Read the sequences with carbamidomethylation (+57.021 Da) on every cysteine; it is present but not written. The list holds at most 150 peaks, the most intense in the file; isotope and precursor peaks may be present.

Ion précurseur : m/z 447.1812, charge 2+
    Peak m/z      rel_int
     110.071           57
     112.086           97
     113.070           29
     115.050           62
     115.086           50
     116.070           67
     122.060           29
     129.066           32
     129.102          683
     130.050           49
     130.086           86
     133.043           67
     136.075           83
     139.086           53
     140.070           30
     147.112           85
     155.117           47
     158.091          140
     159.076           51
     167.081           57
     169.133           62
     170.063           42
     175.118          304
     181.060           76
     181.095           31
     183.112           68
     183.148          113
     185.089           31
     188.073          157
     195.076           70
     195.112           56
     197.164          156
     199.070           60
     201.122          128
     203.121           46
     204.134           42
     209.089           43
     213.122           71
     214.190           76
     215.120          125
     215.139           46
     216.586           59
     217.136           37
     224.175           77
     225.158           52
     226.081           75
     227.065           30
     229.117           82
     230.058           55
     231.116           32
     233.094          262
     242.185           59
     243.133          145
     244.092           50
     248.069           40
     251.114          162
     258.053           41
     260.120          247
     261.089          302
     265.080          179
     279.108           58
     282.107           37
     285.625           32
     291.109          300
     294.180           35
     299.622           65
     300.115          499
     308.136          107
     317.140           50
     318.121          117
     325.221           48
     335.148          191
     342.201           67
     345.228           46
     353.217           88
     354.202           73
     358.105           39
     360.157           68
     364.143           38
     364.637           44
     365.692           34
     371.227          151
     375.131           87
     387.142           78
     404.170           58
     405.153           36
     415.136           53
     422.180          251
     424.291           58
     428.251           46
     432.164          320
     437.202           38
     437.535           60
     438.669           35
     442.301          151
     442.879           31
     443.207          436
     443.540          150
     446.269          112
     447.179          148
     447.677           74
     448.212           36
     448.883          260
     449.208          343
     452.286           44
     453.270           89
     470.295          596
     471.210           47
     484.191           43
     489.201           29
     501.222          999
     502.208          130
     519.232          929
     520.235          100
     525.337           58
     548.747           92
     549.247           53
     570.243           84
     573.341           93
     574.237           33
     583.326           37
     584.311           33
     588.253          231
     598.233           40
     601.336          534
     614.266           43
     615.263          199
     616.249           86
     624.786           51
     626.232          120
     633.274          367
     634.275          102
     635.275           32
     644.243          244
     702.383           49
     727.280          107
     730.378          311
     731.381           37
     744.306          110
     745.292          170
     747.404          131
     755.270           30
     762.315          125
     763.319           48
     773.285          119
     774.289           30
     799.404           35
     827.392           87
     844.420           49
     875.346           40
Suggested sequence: MENPSCR
Estimated probability: 99%
Mods: only the fixed ones | Chemical formula: C33H56N12O13S2 | Monoisotopic mass: 892.3531 Da | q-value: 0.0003 | Organism: Homo sapiens | Neutral mass: 892.348 Da | Cleavage: one end was not made by the enzyme
Peak labels: 112.086 [imm(R-NH3)], 133.043 [imm(C(cam))], 158.091 [y1-NH3], 175.118 [y1], 233.094 [a2], 251.114 [y4-H2O++], 260.120 [y4++], 261.089 [b2], 308.136 [y5-H2O++], 317.140 [y5++], 318.121 [y2-NH3], 335.148 [y2], 358.105 [b3-NH3], 375.131 [b3], 404.170 [y3-H2O], 405.153 [y3-NH3], 422.180 [y3], 438.669 [precursor-NH3++], 447.179 [precursor++], 447.677 [precursor++ 13C], 501.222 [y4-H2O], 502.208 [y4-NH3], 519.232 [y4], 520.235 [y4 13C], 615.263 [y5-H2O], 616.249 [y5-NH3], 633.274 [y5], 634.275 [y5 13C], 635.275 [y5 13C2], 744.306 [y6-H2O], 745.292 [y6-NH3], 762.315 [y6], 763.319 [y6 13C]

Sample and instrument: Species of origin: Homo sapiens. Proteolysis: trypsin. Note that the data were acquired on Q Exactive with HCD fragmentation.